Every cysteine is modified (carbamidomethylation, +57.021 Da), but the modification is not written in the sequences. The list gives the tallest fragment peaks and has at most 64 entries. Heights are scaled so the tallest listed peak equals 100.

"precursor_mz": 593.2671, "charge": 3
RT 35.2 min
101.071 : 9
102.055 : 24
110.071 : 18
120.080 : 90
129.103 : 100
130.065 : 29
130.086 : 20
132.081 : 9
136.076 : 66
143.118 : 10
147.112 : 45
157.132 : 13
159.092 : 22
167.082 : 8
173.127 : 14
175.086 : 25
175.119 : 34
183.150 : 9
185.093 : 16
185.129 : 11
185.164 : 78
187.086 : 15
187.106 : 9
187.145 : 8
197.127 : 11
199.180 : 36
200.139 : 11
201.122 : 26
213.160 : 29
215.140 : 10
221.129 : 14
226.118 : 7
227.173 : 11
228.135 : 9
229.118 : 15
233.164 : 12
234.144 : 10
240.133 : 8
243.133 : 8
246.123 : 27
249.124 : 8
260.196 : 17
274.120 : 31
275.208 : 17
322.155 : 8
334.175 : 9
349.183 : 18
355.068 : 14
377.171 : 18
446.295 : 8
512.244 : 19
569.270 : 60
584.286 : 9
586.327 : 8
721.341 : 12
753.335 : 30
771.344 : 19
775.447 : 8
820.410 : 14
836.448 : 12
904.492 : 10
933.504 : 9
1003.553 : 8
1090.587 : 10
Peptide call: LVSWYDNEW(+15.99)GYSSR
Match confidence: 0.40
Next best: something else [0.60]
Identified fragments: {"imm E": 102.055, "imm Y": 136.076, "imm W": 159.092, "y1": 175.119, "a2": 185.164, "b2": 213.160, "y3": 349.183, "y6-H2O++": 377.171, "y4": 512.244, "y5": 569.270, "y6-H2O": 753.335, "y6": 771.344}

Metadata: Origin (species): Arabidopsis thaliana. Recorded for this sample: strain: Col-0; material: seedling nuclei; time: 15-day-old seedlings; medium: MS medium with 1% sucrose; extract: nuclear protein extract. Proteolysis was carried out with trypsin. What were the spectra measured on? Q Exactive Plus.